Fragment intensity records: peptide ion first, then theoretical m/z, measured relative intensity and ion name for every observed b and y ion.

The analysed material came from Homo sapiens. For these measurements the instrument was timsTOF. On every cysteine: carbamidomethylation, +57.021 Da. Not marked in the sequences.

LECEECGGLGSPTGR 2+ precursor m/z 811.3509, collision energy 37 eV
430.241   440 (y4)
517.273   999 (y5)
574.294   616 (y6)
687.378   727 (y7)
744.400   288 (y8)
801.421   280 (y9)
961.452   312 (y10)
1048.407   464 (b9)
1090.495   328 (y11)
1105.429   599 (b10)

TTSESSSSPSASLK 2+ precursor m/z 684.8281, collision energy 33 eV
203.103   729 (b2)
290.135   450 (b3)
347.229   945 (y3)
419.177   450 (b4)
506.209   558 (b5)
593.241   936 (b6)
602.351   882 (y6)
689.383   891 (y7)
767.305   324 (b8)
776.415   846 (y8)
863.447   693 (y9)
950.479   621 (y10)
1022.427   342 (b11)
1079.521   999 (y11)
1166.554   819 (y12)
1267.601   225 (y13)

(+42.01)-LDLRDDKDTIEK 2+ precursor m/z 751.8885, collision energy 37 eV
389.239   754 (y3)
490.287   685 (y4)
605.314   343 (y5)
655.341   999 (b5)
733.409   725 (y6)
770.368   509 (b6)
848.436   735 (y7)
898.463   431 (b7)
963.463   548 (y8)
1013.490   676 (b8)
1227.622   735 (b10)

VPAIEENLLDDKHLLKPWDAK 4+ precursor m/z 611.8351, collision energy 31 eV
268.166   701 (b3)
429.248   652 (y7++)
616.309   191 (y5)
733.394   999 (y12++)
753.378   858 (b7)
1032.542   786 (y17++)
1107.631   312 (y9)

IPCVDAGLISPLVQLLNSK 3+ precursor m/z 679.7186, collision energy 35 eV
348.188   478 (y3)
506.313   999 (y9++)
549.830   615 (y10++)
574.356   507 (y5)
585.270   253 (b5)
656.307   304 (b6)
702.414   840 (y6)
713.329   384 (b7)
801.483   239 (y7)
826.413   239 (b8)
914.567   449 (y8)
939.497   420 (b9)
1011.620   470 (y9)
1026.529   470 (b10)
1098.652   210 (y10)

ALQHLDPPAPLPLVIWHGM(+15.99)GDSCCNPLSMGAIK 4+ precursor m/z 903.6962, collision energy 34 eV
260.197   549 (y2)
388.255   734 (y4)
408.736   913 (y8++)
436.735   992 (b8++)
472.253   741 (b9++)
520.780   834 (b10++)
563.330   648 (b5)
577.322   999 (b11++)
606.328   496 (y6)
625.848   688 (b12++)
669.304   556 (y12++)
678.357   483 (b6)
682.390   939 (b13++)
719.412   291 (y7)
775.410   609 (b7)
816.465   582 (y8)
857.357   715 (y16++)
930.508   476 (y9)
943.500   417 (b9)
1018.926   251 (y18++)
1075.468   490 (y19++)
1090.538   503 (y10)
1125.002   430 (y20++)
1153.636   291 (b11)
1181.544   628 (y21++)
1181.604   609 (b22++)
1230.071   609 (y22++)
1250.569   258 (y11)
1286.613   576 (y23++)
1335.139   556 (y24++)
1398.656   384 (b25++)

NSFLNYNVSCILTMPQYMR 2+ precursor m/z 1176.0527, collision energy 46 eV
306.159   339 (y2)
462.235   276 (b4)
576.278   346 (b5)
694.334   999 (y5)
739.341   465 (b6)
825.375   346 (y6)
853.384   685 (b7)
926.422   245 (y7)
952.452   327 (b8)
1039.484   402 (b9)
1039.506   534 (y8)
1399.653   339 (y11)
1425.683   484 (b12)
1526.731   289 (b13)
1612.764   157 (y13)
1657.771   408 (b14)

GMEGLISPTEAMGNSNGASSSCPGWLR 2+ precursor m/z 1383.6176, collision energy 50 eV
688.333   942 (b7)
785.386   771 (b8)
875.419   999 (y7)
1086.514   447 (b11)
1217.554   561 (b12)
1388.618   495 (b14)

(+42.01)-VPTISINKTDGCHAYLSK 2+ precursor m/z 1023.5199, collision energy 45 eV
347.229   650 (y3)
718.388   999 (y6)
878.419   309 (y7)
935.440   396 (y8)
1050.467   761 (y9)
1151.515   698 (y10)

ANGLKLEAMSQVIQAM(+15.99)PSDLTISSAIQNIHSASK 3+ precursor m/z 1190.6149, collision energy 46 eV
756.400   800 (y7)
842.947   999 (y16++)
851.437   680 (b16++)
928.492   595 (b9)
934.989   475 (y18++)
1057.535   432 (b20++)